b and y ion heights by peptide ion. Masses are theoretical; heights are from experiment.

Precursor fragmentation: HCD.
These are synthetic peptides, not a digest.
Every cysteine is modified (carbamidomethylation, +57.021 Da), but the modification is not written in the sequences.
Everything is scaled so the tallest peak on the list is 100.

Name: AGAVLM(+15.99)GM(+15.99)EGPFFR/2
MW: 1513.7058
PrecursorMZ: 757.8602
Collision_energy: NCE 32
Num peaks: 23
129.066 13 b2
175.119 25 y1
200.103 100 b3
299.171 52 b4
322.187 21 y2
412.255 16 b5
450.208 1 y7++
469.256 5 y3
478.718 1 y8++
552.236 16 y9++
559.291 7 b6
566.309 26 y4
608.778 17 y10++
616.312 1 b7
623.330 58 y5
658.312 3 y11++
752.373 28 y6
763.348 1 b8
899.408 10 y7
956.429 81 y8
1103.465 39 y9
1216.549 32 y10
1315.617 2 y11

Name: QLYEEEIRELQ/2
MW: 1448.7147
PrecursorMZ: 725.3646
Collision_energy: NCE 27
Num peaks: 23
147.076 37 y1
242.150 37 b2
260.160 9 y2
405.213 17 b3
523.262 2 y8++
534.256 4 b4
545.304 35 y4
595.788 16 b9++
604.793 7 y9++
652.330 6 b10++
658.388 29 y5
661.335 1 y10++
663.298 2 b5
787.431 38 y6
792.341 3 b6
905.425 2 b7
916.473 56 y7
1045.516 60 y8
1061.526 3 b8
1190.569 7 b9
1208.579 100 y9
1303.653 14 b10
1321.663 7 y10

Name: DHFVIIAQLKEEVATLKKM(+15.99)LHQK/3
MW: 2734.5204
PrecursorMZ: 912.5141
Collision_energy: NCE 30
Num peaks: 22
147.113 19 y1
253.093 100 b2
275.171 10 y2
400.162 82 b3
412.230 9 y3
499.230 60 b4
525.314 5 y4
612.314 33 b5
672.350 5 y5
712.383 7 b12++
725.398 16 b6
796.435 10 b7
800.445 7 y6
906.524 38 y15++
924.494 7 b8
928.540 8 y7
970.554 13 y16++
1006.072 30 y17++
1062.614 44 y18++
1119.156 63 y19++
1168.690 41 y20++
1242.224 26 y21++

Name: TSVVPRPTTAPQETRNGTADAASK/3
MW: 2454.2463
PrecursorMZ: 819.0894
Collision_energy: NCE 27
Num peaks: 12
147.113 21 y1
234.145 50 y2
305.182 9 y3
376.219 34 y4
546.276 23 y11++
1010.563 10 b10
1035.022 13 y20++
1040.525 100 b20++
1076.043 25 b21++
1111.562 70 b22++
1155.078 38 b23++
1364.717 15 b13

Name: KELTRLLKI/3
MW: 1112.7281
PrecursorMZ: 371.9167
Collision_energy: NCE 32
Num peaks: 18
132.102 63 y1
258.145 8 b2
260.197 37 y2
314.692 11 b5++
321.737 2 y5++
371.235 31 b6++
372.261 17 y6++
373.281 5 y3
427.777 30 b7++
428.803 13 y7++
472.277 5 b4
491.824 6 b8++
493.324 25 y8++
628.378 9 b5
642.466 5 y5
741.462 8 b6
743.514 95 y6
854.546 100 b7

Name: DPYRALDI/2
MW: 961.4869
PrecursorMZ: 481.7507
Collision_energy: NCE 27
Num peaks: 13
132.102 65 y1
213.087 17 b2
247.129 66 y2
358.690 31 b6++
416.203 37 b7++
424.237 50 y7++
532.251 9 b4
587.351 22 y5
603.289 22 b5
716.373 100 b6
750.414 58 y6
831.400 89 b7
847.467 4 y7

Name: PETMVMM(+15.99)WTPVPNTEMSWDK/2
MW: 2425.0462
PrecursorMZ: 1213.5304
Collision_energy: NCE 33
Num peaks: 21
147.113 3 y1
227.103 22 b2
262.140 4 y2
328.150 55 b3
448.219 7 y3
459.191 45 b4
535.251 18 y4
558.259 37 b5
666.292 15 y5
689.300 24 b6
795.334 4 y6
836.335 11 b7
896.382 4 y7
1010.425 3 y8
1022.414 4 b8
1107.478 100 y9
1123.462 34 b9
1303.599 45 y11
1319.583 17 b11
1404.646 18 y12
1590.726 4 y13

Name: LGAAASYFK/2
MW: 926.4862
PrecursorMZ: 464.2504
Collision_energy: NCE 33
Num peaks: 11
147.113 27 y1
171.113 60 b2
242.150 27 b3
294.181 30 y2
313.187 5 b4
457.245 17 y3
544.277 25 y4
615.314 33 y5
686.351 33 y6
757.388 37 y7
814.409 100 y8